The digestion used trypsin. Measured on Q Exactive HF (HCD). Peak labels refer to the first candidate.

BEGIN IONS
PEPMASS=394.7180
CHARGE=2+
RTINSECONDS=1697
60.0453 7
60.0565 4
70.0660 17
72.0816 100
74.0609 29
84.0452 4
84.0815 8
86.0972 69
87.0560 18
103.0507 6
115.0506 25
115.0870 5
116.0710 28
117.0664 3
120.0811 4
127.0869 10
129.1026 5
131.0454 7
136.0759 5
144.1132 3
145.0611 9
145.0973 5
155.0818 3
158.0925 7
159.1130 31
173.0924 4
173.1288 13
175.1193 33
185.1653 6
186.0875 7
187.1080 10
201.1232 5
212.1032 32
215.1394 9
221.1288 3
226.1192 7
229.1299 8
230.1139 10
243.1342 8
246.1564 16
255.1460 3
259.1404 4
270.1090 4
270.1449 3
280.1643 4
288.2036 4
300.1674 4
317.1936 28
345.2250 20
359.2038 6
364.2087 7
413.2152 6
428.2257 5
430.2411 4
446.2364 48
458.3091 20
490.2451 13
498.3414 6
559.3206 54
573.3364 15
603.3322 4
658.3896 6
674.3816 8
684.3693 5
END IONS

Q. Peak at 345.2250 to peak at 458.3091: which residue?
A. With a residue mass of 113.0841, leucine or isoleucine (L/I) matches the gap of 113.0841.

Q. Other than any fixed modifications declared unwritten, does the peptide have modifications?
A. Yes, specifically carbamylation on the N-terminus.

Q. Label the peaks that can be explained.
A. 175.1193 is y1+ +R | 246.1564 is y2+ +A | 345.2250 is y3+ +V | 458.3091 is y4+ +L | 573.3364 is y5+ +D | 674.3816 is y6+ +T | 115.0506 is b1+ +[+43.0058]-A | 158.0925 is y1-NH3+ | 229.1299 is y2-NH3+ | 87.0560 is a1+ | 72.0816 is immonium V | 74.0609 is immonium T | 86.0972 is immonium L/I

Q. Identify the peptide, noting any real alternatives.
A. [+43.0058]-ATDLVAR - highly likely

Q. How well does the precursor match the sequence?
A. Calculated m/z: 394.7167; error: +3.3 ppm.

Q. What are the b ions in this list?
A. b1.

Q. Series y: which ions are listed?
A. y1, y2, y3, y4, y5 and y6.